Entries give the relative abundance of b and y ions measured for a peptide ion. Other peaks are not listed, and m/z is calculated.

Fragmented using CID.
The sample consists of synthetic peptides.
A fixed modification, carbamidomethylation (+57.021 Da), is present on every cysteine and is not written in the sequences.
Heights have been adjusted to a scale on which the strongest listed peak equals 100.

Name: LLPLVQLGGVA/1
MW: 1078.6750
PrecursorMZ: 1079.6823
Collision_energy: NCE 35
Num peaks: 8
536.38 2 b5
544.31 2 y6
664.44 8 b6
777.52 11 b7
834.54 7 b8
853.51 19 y9
891.57 11 b9
990.63 100 b10

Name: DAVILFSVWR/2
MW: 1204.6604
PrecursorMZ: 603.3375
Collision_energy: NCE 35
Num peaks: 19
175.12 3 y1
187.07 6 b2
286.14 43 b3
361.20 46 y2
399.22 43 b4
404.23 2 y6++
460.27 33 y3
510.31 17 y8++
512.31 72 b5
545.82 2 y9++
547.30 57 y4
659.38 35 b6
694.37 100 y5
746.41 25 b7
807.45 81 y6
845.48 14 b8
920.54 69 y7
1019.60 4 y8
1031.56 14 b9

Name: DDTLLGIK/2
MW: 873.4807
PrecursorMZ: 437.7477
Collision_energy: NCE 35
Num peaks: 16
147.11 15 y1
231.06 36 b2
260.20 5 y2
272.20 1 y5++
317.22 67 y3
322.72 3 y6++
332.11 19 b3
380.23 5 y7++
430.30 49 y4
445.19 6 b4
543.39 46 y5
558.28 24 b5
615.30 5 b6
644.43 100 y6
728.38 26 b7
759.46 3 y7

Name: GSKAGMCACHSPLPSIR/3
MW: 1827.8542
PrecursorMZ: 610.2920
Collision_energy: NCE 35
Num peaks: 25
273.16 5 b3
344.19 13 b4
453.76 8 y8++
472.29 24 y4
530.71 21 b10++
532.25 5 b6
533.78 5 y9++
569.30 5 y10++
574.23 74 b11++
585.37 5 y5
649.31 11 y11++
679.29 8 b13++
682.42 79 y6
692.29 5 b7
714.83 8 y12++
743.34 66 y13++
763.32 5 b8
769.46 50 y7
771.34 5 b15++
778.86 100 y14++
827.88 5 b16++
842.91 5 y15++
906.52 8 y8
923.35 5 b9
1147.44 3 b11

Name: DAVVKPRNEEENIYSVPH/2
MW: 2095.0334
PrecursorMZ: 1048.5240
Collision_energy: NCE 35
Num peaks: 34
352.20 2 y3
385.21 3 b4
439.23 3 y4
513.30 1 b5
602.29 7 y5
610.36 1 b6
691.34 3 b12++
715.38 2 y6
743.85 1 y12++
747.88 6 b13++
766.46 3 b7
792.38 1 y13++
829.42 11 y7
856.42 10 y14++
872.93 5 b15++
880.50 2 b8
905.96 6 y15++
922.46 35 b16++
955.49 4 y16++
958.46 4 y8
970.99 9 b17++
991.01 42 y17++
1009.54 7 b9
1087.51 2 y9
1138.59 6 b10
1267.63 8 b11
1330.59 1 y11
1381.67 3 b12
1494.75 10 b13
1583.74 9 y13
1657.82 9 b14
1711.84 2 y14
1744.85 3 b15
1843.92 100 b16

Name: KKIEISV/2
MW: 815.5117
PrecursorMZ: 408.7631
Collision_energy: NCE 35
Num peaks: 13
118.09 10 y1
205.12 100 y2
257.20 6 b2
306.71 3 b5++
318.20 19 y3
350.22 32 b6++
370.28 16 b3
447.24 6 y4
499.32 19 b4
560.33 10 y5
612.41 100 b5
688.42 29 y6
699.44 55 b6

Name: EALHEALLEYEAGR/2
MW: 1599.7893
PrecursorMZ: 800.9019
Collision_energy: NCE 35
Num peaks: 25
232.14 2 y2
303.18 12 y3
314.17 1 b3
432.22 10 y4
451.23 19 b4
580.27 28 b5
595.28 49 y5
644.32 100 y11++
649.82 2 b11++
651.31 26 b6
700.86 25 y12++
724.33 71 y6
736.38 17 y13++
764.39 42 b7
837.41 80 y7
877.48 34 b8
950.49 56 y8
1006.52 24 b9
1021.53 87 y9
1150.57 80 y10
1169.58 8 b10
1287.63 14 y11
1298.63 13 b11
1369.66 6 b12
1426.68 3 b13